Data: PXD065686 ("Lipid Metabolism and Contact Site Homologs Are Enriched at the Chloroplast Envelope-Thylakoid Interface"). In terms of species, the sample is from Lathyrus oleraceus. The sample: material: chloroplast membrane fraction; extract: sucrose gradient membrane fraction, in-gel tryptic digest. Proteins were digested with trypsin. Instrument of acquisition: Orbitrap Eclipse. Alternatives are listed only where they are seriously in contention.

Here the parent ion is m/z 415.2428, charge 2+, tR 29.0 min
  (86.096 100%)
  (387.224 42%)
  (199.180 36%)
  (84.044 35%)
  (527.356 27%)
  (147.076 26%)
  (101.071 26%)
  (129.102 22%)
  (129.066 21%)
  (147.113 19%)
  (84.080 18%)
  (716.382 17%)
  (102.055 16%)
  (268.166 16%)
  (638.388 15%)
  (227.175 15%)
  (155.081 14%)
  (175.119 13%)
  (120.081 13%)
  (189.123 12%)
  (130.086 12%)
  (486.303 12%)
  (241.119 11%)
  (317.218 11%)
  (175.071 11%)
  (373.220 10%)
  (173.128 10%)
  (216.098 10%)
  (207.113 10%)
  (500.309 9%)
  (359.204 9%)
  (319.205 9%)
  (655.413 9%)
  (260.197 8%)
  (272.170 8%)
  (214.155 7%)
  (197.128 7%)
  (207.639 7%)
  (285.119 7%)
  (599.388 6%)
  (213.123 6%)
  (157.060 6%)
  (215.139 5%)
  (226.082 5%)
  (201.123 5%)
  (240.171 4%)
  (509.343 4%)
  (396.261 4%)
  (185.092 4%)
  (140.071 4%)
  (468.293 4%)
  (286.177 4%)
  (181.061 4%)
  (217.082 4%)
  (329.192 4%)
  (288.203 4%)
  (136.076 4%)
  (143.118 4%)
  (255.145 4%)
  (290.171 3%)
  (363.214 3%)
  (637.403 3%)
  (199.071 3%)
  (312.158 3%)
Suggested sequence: SSQIPGLK [very strong, 99%]
Error: +0.6 ppm; Intensity explained: 49%; Observed mass: 828.471 Da
Fragment annotation:
Q-NH3 immonium: 84.04
K-NH3 immonium: 84.08
L/I immonium: 86.10
Q immonium: 101.07
y1-H2O: 129.10
y1-NH3: 130.09
a2: 147.08
y1: 147.11
b2-H2O: 157.06
b2: 175.07
y4++: 207.64
y2: 260.20
internal IPG: 268.17
b3-H2O: 285.12
y3: 317.22
y7-NH3++: 363.21
y4-H2O: 396.26
y5: 527.36
y6-NH3: 638.39
y6: 655.41